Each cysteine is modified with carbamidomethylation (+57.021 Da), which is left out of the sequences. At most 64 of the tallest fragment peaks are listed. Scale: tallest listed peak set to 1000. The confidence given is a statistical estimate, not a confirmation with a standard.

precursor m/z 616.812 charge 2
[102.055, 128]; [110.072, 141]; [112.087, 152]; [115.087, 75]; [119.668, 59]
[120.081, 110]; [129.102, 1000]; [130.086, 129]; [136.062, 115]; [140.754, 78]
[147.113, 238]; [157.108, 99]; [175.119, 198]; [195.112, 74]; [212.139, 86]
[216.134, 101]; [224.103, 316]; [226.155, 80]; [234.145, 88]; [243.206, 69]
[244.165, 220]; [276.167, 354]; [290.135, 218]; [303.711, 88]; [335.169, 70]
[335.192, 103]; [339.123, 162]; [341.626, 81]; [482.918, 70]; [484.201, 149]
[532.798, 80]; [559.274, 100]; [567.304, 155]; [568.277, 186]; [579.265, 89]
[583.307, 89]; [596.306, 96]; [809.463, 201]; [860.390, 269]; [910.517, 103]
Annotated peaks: no assignments
Best candidate: unidentified
Neutral mass: 1231.609 Da

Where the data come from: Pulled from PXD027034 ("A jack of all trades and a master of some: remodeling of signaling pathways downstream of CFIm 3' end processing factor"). The sample originates from Homo sapiens. Sample conditions: material: cultured cells (cell line). Spectra from Q Exactive HF.